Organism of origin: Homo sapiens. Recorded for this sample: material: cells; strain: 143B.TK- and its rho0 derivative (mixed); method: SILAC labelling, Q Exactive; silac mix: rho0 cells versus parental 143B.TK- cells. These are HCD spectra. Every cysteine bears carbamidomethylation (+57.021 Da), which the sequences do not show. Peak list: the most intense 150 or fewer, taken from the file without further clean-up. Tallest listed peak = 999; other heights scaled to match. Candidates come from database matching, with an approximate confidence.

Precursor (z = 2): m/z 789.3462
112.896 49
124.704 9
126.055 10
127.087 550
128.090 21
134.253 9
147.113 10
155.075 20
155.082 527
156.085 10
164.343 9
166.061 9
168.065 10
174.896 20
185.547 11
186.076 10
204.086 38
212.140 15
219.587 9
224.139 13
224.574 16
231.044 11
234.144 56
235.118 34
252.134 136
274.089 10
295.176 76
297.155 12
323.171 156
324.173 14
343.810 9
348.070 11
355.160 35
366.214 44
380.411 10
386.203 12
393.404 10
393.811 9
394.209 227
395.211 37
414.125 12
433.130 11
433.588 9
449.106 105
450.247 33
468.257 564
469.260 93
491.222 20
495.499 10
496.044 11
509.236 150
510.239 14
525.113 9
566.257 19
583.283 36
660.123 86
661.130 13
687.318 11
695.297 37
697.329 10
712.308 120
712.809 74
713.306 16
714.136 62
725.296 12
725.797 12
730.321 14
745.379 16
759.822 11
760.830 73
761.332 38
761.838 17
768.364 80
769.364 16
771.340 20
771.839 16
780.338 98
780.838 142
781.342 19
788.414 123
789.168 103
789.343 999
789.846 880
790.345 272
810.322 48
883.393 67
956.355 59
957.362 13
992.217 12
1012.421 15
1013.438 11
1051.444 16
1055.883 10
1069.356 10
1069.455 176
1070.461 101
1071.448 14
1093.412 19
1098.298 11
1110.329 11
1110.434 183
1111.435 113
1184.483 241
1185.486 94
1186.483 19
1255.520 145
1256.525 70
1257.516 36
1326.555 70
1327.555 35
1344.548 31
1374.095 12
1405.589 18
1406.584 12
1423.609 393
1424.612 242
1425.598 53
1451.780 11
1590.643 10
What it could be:
1) GPPAADGEDGQDPHSK: very strong
Precursor mass error: +1.6 ppm
Intensity explained: 86%
Bond coverage: 13 of 15
Source protein: Thioredoxin domain-containing protein 5 (TXNDC5, Q8NBS9)
Residues: 48-63
Taxon: Homo sapiens
Precursor neutral mass: 1576.678 Da
Order not fixed by the main ion series: G10-Q11, P13-H14
Fragment annotation: a2+ (127.087); a2+ 13C (128.090); y1+ (147.113); b2+ (155.082); b2+ 13C (156.085); a3+ (224.139); y2+ (234.144); int PH (235.118); b3+ (252.134); a4+ (295.176); b4+ (323.171); b4+ 13C (324.173); int PAAD (355.160); a5+ (366.214); b5+ (394.209); b5+ 13C (395.211); y4-H2O+ (450.247); y4+ (468.257); y4+ 13C (469.260); b6-H2O+ (491.222); b6+ (509.236); b6+ 13C (510.239); b7+ (566.257); y5+ (583.283); b8+ (695.297); y14++ (712.308); y14++ 13C (712.809); y14++ 13C2 (713.306); y15++ (760.830); y15++ 13C (761.332); y15++ 13C2 (761.838); y7+ (768.364); y7+ 13C (769.364); p-H2O++ (780.338); p-NH3++ (780.838); p-NH3++ 13C (781.342); p++ (789.343); p++ 13C (789.846); p++ 13C2 (790.345); b9+ (810.322); y8+ (883.393); y10-H2O+ (1051.444); y10+ (1069.455); y10+ 13C (1070.461); b12-NH3+ (1093.412); b12+ (1110.434); b12+ 13C (1111.435); y11+ (1184.483); y11+ 13C (1185.486); y11+ 13C2 (1186.483); y12+ (1255.520); y12+ 13C (1256.525); y13+ (1326.555); y13+ 13C (1327.555); b14+ (1344.548); y14-H2O+ (1405.589); y14-H2O+ 13C (1406.584); y14+ (1423.609); y14+ 13C (1424.612)